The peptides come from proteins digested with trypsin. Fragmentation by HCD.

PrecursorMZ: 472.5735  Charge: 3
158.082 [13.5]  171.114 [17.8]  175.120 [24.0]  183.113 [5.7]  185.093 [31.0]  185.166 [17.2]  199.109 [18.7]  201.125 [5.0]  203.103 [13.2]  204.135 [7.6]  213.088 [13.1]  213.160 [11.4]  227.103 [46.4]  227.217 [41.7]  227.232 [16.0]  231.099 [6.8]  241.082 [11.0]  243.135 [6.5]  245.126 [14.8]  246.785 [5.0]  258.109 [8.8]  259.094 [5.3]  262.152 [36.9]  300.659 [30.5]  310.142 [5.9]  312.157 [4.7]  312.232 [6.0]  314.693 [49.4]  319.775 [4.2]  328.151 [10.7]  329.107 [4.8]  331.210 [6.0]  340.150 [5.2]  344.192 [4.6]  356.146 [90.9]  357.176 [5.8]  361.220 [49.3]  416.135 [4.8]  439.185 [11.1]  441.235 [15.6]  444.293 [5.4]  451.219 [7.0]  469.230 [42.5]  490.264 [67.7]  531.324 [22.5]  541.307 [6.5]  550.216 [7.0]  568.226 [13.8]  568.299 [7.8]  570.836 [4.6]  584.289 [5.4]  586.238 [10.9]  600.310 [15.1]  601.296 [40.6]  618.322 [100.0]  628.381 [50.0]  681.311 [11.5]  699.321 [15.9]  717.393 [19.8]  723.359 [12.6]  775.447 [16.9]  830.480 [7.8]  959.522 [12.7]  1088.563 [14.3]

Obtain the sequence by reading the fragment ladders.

The neutral mass is 1414.699 Da for the 3+ precursor at m/z 472.5735.

Here is the y series, read from the C-terminus and starting from water plus a proton (19.018):
y1 175.120: +156.102 = R
y2 262.152: +87.032 = S
y3 361.220: +99.068 = V
y4 490.264: +129.044 = E
y5 618.322: +128.058 = Q
y6 717.393: +99.071 = V
y7 830.480: +113.087 = L/I
y8 959.522: +129.042 = E
y9 1088.563: +129.041 = E
Delta (MH+ - last y): 327.14 = unidentified residues

In the b series, reading runs from the N-terminus and begins at a proton (1.007):
b2 231.099: +230.092 = a gap that fits E + T, or M + V (order open)
b3 328.151: +97.052 = P
b5 586.238: +258.087 = perhaps E + E
b6 699.321: +113.083 = L/I

Reading, N- to C-terminus: [gap 230.092]PEELVQEVSR (unresolved stretches are given as masses). L = Leu or Ile.

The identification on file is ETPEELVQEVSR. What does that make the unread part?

230.092: ET, 230.090 by calculation
Its calculated mass is 1414.694 Da, and the precursor gives 1414.699.

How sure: 0.99
Fragment annotation: 175.120 -> y(1) | 262.152 -> y(2) | 361.220 -> y(3) | 490.264 -> y(4) | 618.322 -> y(5) | 717.393 -> y(6) | 830.480 -> y(7) | 959.522 -> y(8) | 1088.563 -> y(9) | 231.099 -> b(2) | 328.151 -> b(3) | 586.238 -> b(5) | 699.321 -> b(6) | 245.126 -> y(2)-NH3 | 344.192 -> y(3)-NH3 | 600.310 -> y(5)-H2O | 601.296 -> y(5)-NH3 | 300.659 -> y(5)-H2O^2 | 213.088 -> b(2)-H2O | 310.142 -> b(3)-H2O | 439.185 -> b(4)-H2O | 568.226 -> b(5)-H2O | 681.311 -> b(6)-H2O | 203.103 -> a(2) | 171.114 -> int. TP-CO | 185.166 -> int. LV-CO | 199.109 -> int. TP | 213.160 -> int. LV | 227.103 -> int. PE | 241.082 -> int. EE-H2O | 243.135 -> int. EL | 258.109 -> int. QE | 259.094 -> int. EE | 356.146 -> int. PEE | 357.176 -> int. VQE | 469.230 -> int. PEEL | 568.299 -> int. PEELV